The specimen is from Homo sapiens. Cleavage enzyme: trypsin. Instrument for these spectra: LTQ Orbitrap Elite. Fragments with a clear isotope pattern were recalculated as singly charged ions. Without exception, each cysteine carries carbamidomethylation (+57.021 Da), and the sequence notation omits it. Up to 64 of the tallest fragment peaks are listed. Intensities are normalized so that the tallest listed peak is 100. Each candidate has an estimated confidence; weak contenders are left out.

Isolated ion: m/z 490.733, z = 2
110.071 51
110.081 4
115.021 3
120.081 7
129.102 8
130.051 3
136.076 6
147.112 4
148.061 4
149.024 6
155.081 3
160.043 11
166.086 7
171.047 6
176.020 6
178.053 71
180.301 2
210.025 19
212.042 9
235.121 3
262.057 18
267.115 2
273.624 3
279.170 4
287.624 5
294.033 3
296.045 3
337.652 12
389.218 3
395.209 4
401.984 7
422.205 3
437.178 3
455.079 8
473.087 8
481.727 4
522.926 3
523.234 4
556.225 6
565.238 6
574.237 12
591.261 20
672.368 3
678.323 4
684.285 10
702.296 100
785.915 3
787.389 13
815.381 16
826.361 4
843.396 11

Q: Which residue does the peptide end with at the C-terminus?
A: The residue is phenylalanine (F).

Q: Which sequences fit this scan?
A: HPDSHQLF
Confidence: 99%

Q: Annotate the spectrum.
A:
702.296 b6
110.071 immonium H
815.381 b7
787.389 a7
574.237 b5
843.396 y7
684.285 b6-H2O
120.081 immonium F
166.086 y1
565.238 internal-PDSHQ
556.225 b5-H2O
287.624 b5++
481.727 precursor-H2O++
678.323 internal-PDSHQL
279.170 y2
422.205 y7++
389.218 y3-H2O
235.121 b2
437.178 b4

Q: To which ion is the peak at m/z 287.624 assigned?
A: Ion: b5++. m/z: 287.624. Corresponds to the first 5 residues (HPDSH), charge 2+.

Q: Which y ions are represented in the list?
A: y1, y2 and y7.